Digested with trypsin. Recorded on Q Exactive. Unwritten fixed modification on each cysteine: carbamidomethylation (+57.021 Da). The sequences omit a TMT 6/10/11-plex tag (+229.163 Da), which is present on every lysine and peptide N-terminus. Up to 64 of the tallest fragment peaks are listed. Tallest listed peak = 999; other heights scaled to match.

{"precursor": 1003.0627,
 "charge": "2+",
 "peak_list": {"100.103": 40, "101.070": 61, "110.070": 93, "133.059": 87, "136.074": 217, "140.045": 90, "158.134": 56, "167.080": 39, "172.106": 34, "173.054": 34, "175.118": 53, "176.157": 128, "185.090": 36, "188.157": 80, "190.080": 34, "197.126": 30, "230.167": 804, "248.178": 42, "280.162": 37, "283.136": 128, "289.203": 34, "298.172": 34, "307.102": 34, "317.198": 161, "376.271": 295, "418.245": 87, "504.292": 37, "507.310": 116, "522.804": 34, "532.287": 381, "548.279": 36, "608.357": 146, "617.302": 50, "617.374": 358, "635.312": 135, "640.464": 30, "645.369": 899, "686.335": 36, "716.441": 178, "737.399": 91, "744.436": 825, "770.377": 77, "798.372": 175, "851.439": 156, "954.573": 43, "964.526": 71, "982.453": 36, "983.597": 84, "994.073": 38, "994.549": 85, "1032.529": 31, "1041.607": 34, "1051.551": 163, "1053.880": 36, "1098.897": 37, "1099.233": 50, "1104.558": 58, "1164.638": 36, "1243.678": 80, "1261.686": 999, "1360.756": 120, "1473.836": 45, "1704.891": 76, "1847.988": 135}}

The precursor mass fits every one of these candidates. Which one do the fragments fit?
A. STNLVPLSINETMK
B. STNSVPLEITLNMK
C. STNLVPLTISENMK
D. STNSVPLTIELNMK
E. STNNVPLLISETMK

STNLVPLSINETMK (A).

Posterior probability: 0.99
Ions assigned: 197.126 (internal-VP); 230.167 (whole tag); 280.162 (internal-PLS-H2O); 289.203 (a1); 298.172 (internal-PLS); 317.198 (b1); 376.271 (y1); 418.245 (b2); 504.292 (a3); 507.310 (y2); 532.287 (b3); 608.357 (y3); 617.374 (a4); 645.369 (b4); 716.441 (a5); 737.399 (y4); 744.436 (b5); 851.439 (y5); 954.573 (b7); 964.526 (y6); 994.549 (prec-NH3^2); 1041.607 (b8); 1051.551 (y7); 1164.638 (y8); 1243.678 (y9-H2O); 1261.686 (y9); 1360.756 (y10); 1473.836 (y11)